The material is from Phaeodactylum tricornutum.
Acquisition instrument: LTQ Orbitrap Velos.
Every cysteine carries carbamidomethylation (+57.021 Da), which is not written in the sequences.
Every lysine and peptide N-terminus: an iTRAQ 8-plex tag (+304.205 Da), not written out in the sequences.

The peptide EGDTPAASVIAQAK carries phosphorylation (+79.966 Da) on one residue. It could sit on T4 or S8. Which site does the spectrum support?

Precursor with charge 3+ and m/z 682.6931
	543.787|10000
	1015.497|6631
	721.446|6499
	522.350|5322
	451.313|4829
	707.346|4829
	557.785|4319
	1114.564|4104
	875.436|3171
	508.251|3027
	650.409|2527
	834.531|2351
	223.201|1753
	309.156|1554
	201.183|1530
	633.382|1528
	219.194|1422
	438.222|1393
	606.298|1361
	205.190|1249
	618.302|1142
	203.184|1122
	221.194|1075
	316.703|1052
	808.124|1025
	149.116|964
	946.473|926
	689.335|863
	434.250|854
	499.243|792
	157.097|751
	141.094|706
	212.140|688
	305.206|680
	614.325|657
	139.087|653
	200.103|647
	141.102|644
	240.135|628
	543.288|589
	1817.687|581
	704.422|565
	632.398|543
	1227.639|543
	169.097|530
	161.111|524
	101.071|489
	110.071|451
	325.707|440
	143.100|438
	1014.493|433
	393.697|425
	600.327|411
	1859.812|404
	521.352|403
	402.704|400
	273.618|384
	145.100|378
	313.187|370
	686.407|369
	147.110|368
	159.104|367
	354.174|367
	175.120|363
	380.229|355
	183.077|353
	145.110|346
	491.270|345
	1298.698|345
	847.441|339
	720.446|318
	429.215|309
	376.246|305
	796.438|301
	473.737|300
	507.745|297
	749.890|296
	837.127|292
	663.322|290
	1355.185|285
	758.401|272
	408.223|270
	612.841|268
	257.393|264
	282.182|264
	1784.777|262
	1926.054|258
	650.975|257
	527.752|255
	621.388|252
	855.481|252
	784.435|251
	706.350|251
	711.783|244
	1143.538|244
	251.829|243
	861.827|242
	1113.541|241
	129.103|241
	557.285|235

The modified residue is S8: EGDTPAAS(ph)VIAQAK. b_4 at 707.346, b_6 at 875.436 and b_7 at 946.473: consistent with S8, not with T4.

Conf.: 99%
What each peak is: b_8-H3PO4 at 1015.497; y_4 at 721.446; y_2 at 522.350; y_1 at 451.313; b_4 at 707.346; b_9-H3PO4 at 1114.564; b_6 at 875.436; y_3 at 650.409; y_5 at 834.531; y_3-NH3 at 633.382; b_3 at 606.298; b_7 at 946.473; b_4-H2O at 689.335; b_1 at 434.250; tag ion at 305.206; internal AQ at 200.103; internal PA-CO at 141.102; internal PAA at 240.135; y_4-NH3 at 704.422; y_3-H2O at 632.398; b_10-H3PO4 at 1227.639; internal PA at 169.097; imm. Q at 101.071; y_3^2 at 325.707; internal IAQ at 313.187; b_2 at 491.270; b_11-H3PO4 at 1298.698; a_6 at 847.441; y_9-H2O^2 at 612.841